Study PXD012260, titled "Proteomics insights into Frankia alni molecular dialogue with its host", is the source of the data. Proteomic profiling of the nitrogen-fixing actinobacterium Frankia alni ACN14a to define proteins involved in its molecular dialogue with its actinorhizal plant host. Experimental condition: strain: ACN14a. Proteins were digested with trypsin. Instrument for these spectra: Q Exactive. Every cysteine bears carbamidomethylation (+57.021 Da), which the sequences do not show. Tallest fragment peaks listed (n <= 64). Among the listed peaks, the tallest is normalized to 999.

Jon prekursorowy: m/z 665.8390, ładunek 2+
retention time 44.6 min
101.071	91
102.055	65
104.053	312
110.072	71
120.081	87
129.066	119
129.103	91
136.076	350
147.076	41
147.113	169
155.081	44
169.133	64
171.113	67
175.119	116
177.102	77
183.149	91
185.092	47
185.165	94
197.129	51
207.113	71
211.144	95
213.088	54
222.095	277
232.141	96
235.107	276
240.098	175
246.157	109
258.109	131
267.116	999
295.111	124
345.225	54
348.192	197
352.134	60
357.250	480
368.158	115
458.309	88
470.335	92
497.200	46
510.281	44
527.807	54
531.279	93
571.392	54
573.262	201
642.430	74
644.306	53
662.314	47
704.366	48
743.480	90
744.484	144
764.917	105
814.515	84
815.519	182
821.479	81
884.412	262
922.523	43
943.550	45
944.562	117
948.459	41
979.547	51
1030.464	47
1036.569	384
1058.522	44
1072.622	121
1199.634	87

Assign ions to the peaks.
147.113	y1+
357.250	y3+
470.335	y4+
821.479	y7+
922.523	y8+
979.547	y9+
1036.569	y10+
1199.634	y11+
295.111	b2+
352.134	b3+
129.103	y1-H2O+
267.116	a2+
183.149	LP-CO internal
211.144	LP internal
104.053	M immonium
136.076	Y immonium

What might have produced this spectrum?
MYGGTSTYLPIK, 0.99
Further peaks fit a co-eluting peptide: EQQEATAILLGR (2+, m/z 664.86): y1+ 175.119, y2+ 232.141, b2+ 258.109, y3+ 345.225, y4+ 458.309, y5+ 571.392, y6+ 642.430, y7+ 743.480, y8+ 814.515